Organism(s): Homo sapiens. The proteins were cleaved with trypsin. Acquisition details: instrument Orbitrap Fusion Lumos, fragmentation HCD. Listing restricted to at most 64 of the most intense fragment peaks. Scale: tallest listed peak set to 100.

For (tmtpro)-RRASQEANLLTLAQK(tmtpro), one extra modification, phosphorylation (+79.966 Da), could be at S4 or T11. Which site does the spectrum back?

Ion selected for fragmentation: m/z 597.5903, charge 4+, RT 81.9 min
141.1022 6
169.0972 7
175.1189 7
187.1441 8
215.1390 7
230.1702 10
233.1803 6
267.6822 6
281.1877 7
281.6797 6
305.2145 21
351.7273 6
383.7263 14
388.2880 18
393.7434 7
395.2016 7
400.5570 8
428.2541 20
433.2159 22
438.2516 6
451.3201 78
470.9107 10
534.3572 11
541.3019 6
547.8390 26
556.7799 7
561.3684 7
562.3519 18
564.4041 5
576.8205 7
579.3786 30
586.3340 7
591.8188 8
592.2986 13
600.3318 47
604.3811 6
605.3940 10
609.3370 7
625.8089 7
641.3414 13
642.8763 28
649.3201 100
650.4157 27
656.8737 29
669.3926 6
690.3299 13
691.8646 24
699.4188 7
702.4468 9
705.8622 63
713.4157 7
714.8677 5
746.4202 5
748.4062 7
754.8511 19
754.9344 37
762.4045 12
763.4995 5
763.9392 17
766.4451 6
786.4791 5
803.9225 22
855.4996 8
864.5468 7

With the modification at S4, the peptide reads (tmtpro)-RRAS(ph)QEANLLTLAQK(tmtpro). ion(s): b8 3+ at 433.2159, b8 2+ at 649.3201 and b9 2+ at 705.8622 | fits: S4 | does not fit: T11.

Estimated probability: 99%
Peak assignments: {"649.3201": "b8 2+", "451.3201": "y1", "705.8622": "b9 2+", "600.3318": "b8-H3PO4 2+", "579.3786": "y2", "656.8737": "b9-H3PO4 2+", "650.4157": "y3", "433.2159": "b8 3+", "803.9225": "b11-H2O 2+", "305.2145": "whole tag", "562.3519": "y2-NH3", "763.9392": "b11-H3PO4 2+", "592.2986": "b7 2+", "762.4045": "b10 2+", "470.9107": "b9 3+", "187.1441": "internal-LT-CO", "215.1390": "internal-LT", "395.2016": "b7 3+", "713.4157": "b10-H3PO4 2+", "864.5468": "y5", "561.3684": "y2-H2O", "556.7799": "b6 2+", "281.6797": "y2-NH3 2+", "763.4995": "y4"}